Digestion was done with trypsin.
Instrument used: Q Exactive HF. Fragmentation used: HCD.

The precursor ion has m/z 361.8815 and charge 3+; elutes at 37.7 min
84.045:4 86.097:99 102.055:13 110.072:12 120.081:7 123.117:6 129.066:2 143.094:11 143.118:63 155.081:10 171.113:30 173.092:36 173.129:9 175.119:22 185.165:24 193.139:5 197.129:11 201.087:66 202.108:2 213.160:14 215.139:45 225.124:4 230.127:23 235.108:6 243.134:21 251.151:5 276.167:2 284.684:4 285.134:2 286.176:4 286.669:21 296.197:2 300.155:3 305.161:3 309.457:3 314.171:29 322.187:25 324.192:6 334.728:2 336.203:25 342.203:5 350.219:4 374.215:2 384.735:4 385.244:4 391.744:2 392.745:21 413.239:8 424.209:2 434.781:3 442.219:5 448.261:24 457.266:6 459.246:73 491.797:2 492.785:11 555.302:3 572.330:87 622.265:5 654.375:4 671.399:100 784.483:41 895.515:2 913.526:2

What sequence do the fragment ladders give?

For the precursor at m/z 361.8815 in charge state 3+, the neutral mass is 1082.623 Da.

y ladder, starting at 19.018 for water plus a proton, read from the C-terminus:
y1 175.119: +156.101 = R
y2 322.187: +147.068 = F
y3 459.246: +137.059 = H
y4 572.330: +113.084 = L/I
y5 671.399: +99.069 = V
y6 784.483: +113.084 = L/I
y7 913.526: +129.043 = E
From the last y ion to the intact peptide (MH+): 170.10 = a gap (could be A + V, or G + L/I, in either order)

From a start of one proton (1.007), the b ions read from the N-terminal end:
b2 171.113: +170.106 = a gap (could be A + V, or G + L/I, in either order)
b3 300.155: +129.042 = E
b4 413.239: +113.084 = L/I

Reading, N- to C-terminus: {170.106}ELVLHFR (unresolved stretches are given as masses). Mass does not tell L from I, so L stands for either.

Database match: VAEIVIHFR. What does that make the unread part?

VA weighs 170.106, for the gap of 170.106.
Its calculated mass is 1082.624 Da, and the precursor gives 1082.623.

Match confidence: 0.99
Annotated peaks: 84.045 immonium E-H2O; 86.097 immonium L/I; 102.055 immonium E; 110.072 immonium H; 120.081 immonium F; 143.118 a2; 171.113 b2; 173.092 int. AE-CO; 175.119 y1; 185.165 int. IV-CO; 201.087 int. AE; 213.160 int. IV; 215.139 int. EI-CO; 225.124 int. EI-H2O; 230.127 y3 2+; 243.134 int. EI; 251.151 int. IH; 285.134 int. HF; 286.669 y4 2+; 300.155 b3; 305.161 y2-NH3; 314.171 int. AEI; 322.187 y2; 324.192 int. EIV-H2O; 336.203 y5 2+; 342.203 int. EIV; 350.219 int. VIH; 385.244 a4; 392.745 y6 2+; 413.239 b4; 442.219 y3-NH3; 448.261 y7-H2O 2+; 457.266 y7 2+; 459.246 y3; 492.785 y8 2+; 555.302 y4-NH3; 572.330 y4; 654.375 y5-NH3; 671.399 y5; 784.483 y6; 895.515 y7-H2O; 913.526 y7